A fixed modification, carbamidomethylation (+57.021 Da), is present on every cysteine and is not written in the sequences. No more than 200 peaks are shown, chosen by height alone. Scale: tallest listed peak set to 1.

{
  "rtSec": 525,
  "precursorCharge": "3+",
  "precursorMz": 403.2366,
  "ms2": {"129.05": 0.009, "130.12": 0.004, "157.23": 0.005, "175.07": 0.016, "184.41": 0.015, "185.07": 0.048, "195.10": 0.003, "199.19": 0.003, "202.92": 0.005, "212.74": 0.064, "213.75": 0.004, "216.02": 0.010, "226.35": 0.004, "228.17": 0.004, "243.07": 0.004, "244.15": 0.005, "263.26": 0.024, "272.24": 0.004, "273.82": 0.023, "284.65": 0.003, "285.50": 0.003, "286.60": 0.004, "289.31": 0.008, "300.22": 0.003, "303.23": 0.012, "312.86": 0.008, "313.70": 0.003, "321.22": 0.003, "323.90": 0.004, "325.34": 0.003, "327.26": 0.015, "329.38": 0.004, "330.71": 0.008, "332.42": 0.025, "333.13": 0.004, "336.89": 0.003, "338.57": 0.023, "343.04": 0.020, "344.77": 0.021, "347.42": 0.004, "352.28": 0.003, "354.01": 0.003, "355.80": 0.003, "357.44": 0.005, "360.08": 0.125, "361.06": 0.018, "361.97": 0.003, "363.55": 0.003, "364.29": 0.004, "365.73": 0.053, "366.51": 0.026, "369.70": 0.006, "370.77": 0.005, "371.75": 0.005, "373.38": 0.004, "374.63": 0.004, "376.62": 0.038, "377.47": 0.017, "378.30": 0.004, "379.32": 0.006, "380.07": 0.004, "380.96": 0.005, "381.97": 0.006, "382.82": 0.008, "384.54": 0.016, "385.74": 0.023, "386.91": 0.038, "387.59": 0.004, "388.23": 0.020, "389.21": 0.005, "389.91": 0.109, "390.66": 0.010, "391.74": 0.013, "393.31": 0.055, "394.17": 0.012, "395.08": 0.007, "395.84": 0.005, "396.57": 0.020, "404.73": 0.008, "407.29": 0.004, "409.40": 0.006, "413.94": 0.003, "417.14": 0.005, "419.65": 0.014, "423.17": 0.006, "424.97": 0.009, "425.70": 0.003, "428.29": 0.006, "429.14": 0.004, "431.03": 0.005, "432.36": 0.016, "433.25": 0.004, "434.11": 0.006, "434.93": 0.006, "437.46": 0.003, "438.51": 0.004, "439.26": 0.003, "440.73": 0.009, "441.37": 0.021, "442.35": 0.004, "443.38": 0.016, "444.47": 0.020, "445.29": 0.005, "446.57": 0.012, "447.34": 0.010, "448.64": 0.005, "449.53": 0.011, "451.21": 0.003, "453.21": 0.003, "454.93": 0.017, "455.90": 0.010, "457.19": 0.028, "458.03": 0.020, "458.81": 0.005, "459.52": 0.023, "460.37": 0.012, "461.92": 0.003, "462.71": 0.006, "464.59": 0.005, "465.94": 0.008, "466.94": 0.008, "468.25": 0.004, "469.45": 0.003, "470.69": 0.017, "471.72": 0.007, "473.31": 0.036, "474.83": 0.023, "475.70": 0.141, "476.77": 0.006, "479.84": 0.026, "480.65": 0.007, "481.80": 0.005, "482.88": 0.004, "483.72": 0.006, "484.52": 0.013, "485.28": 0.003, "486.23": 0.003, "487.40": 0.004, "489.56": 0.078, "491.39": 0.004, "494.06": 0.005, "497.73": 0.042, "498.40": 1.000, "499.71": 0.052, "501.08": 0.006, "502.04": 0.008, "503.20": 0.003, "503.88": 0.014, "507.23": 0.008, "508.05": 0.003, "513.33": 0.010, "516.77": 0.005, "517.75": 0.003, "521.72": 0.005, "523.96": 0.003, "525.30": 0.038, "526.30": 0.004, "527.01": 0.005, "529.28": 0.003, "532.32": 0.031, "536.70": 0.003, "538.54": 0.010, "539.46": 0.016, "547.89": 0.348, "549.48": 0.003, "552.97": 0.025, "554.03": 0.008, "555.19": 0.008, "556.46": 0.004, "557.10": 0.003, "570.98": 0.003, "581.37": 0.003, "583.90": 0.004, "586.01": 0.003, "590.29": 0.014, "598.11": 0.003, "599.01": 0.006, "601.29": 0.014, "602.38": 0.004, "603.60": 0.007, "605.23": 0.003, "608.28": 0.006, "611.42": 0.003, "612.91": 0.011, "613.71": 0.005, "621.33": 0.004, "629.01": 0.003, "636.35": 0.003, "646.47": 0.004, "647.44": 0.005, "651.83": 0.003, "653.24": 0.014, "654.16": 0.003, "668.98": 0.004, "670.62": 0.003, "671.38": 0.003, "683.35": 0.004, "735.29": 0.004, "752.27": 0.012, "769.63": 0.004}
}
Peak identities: a(2) = 185.07, y(3) = 388.23, y(3) M+1 = 389.21, y(7)^2 = 441.37, y(8)^2 = 498.40, y(4) = 525.30, y(4) M+1 = 526.30, y(9)^2 = 547.89
Candidate: IVNEVKHVNR [99%]
Modifications: none
Chemical formula: C52H90N18O15
Calculated monoisotopic mass: 1206.6833 Da
Matched intensity: 40%
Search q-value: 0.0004
Source protein: GMP synthase [glutamine-hydrolyzing] (guaA, A0A2T5IMV0)
Residues: 492-501
Stretches of unproven order: E4-K6, V8-R10

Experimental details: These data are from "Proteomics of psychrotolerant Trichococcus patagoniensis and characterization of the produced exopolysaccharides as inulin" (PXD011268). The biological material was derived from Trichococcus patagoniensis. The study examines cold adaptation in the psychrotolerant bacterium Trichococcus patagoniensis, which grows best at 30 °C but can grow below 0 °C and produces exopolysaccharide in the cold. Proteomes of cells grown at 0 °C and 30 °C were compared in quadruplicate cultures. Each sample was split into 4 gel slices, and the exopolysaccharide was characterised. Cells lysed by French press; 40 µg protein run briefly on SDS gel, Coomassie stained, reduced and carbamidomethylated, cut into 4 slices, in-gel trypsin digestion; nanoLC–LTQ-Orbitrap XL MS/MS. The sample: strain: DSM 18806T; material: cells; treatment: growth at 0 °C; extract: French press lysate, in-gel tryptic digest; fraction: gel slice b. The enzyme used for digestion was trypsin. The technique used to fragment the peptides was CID. Fragment m/z values are accurate only to about 0.5.